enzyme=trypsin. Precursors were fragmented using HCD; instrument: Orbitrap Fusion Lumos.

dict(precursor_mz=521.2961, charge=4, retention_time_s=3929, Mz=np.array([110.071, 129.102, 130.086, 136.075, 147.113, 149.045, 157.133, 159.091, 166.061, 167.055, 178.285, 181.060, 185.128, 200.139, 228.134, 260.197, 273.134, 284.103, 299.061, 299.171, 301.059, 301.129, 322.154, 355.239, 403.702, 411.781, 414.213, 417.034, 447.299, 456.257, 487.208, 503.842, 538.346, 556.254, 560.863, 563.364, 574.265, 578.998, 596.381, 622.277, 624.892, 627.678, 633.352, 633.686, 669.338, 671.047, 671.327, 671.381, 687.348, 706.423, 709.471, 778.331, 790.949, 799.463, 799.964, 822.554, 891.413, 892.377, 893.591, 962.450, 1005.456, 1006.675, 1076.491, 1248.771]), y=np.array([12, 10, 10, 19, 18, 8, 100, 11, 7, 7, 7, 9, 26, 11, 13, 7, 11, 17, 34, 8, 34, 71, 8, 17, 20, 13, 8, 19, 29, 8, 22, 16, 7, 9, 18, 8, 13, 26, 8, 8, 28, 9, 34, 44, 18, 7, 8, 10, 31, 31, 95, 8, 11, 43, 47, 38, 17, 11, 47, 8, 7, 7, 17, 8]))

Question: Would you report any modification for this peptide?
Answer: No, nothing to report.

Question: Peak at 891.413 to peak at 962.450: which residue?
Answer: Observed difference: 71.037. Matching residue: alanine (A). Residue mass: 71.037.

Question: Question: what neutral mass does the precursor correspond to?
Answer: M = (m/z − 1.00728) × 4 = 2081.155 Da.

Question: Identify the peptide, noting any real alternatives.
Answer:
  ALYHWYGANLALPRPVIK [secure, 99%]

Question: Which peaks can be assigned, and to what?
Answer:
* 110.071 = Imm-H
* 129.102 = y1-18
* 130.086 = y1-17
* 136.075 = Imm-Y
* 147.113 = y1
* 157.133 = a2
* 159.091 = Imm-W
* 185.128 = b2
* 200.139 = internal NL-28
* 228.134 = internal NL
* 260.197 = y2
* 273.134 = internal YH-28
* 299.171 = internal ANL
* 301.129 = internal YH
* 355.239 = y6(2+)
* 411.781 = y7(2+)
* 414.213 = internal LYH
* 447.299 = y8(2+)
* 487.208 = internal YHW
* 503.842 = y9(2+)
* 560.863 = y10(2+)
* 563.364 = internal PRPVI
* 578.998 = y15(3+)
* 596.381 = y11(2+)
* 624.892 = y12(2+)
* 633.352 = y16(3+)
* 633.686 = y16(3+) isotope
* 671.047 = y17(3+)
* 671.327 = b5
* 671.381 = y17(3+) isotope
* 687.348 = b12(2+)
* 706.423 = y13(2+)
* 709.471 = y6
* 790.949 = y14-17(2+)
* 799.463 = y14(2+)
* 799.964 = y14(2+) isotope
* 822.554 = y7
* 891.413 = b7
* 893.591 = y8
* 962.450 = b8
* 1006.675 = y9
* 1076.491 = b9
* 1248.771 = y12

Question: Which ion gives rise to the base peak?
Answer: Assignment for m/z 157.133: a2, i.e. the first 2 residues (AL), charge 1+, minus CO.

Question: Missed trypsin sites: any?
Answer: It has none.